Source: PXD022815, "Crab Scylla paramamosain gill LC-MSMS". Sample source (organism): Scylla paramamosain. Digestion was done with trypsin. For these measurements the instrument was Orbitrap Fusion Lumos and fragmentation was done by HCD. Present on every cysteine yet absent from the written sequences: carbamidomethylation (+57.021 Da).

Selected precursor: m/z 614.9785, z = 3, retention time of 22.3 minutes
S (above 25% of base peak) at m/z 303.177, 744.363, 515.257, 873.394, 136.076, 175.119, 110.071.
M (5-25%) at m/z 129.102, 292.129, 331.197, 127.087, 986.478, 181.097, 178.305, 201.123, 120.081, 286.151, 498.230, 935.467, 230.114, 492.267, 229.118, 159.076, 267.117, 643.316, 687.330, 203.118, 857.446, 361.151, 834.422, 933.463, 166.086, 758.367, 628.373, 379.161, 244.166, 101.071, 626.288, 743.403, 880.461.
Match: KLSDENADLITQPDQR 99%
Modified residues: none
Chemical formula: C76H127N23O30
Calculated monoisotopic mass: 1841.9119 Da
Precursor error: +0.9 ppm
Measured neutral mass: 1841.914 Da
Cleavage: one end was not made by the enzyme
Peak labels: 303.177 -> y(2), 744.363 -> y(6), 515.257 -> y(4), 873.394 -> b(8), 175.119 -> y(1), 986.478 -> b(9), 201.123 -> int(LS), 286.151 -> y(2)-NH3, 498.230 -> y(4)-NH3, 230.114 -> int(TQ), 229.118 -> int(DL), 643.316 -> y(5), 687.330 -> b(6), 857.446 -> y(7), 758.367 -> b(7), 101.071 -> Q immonium, 626.288 -> y(5)-NH3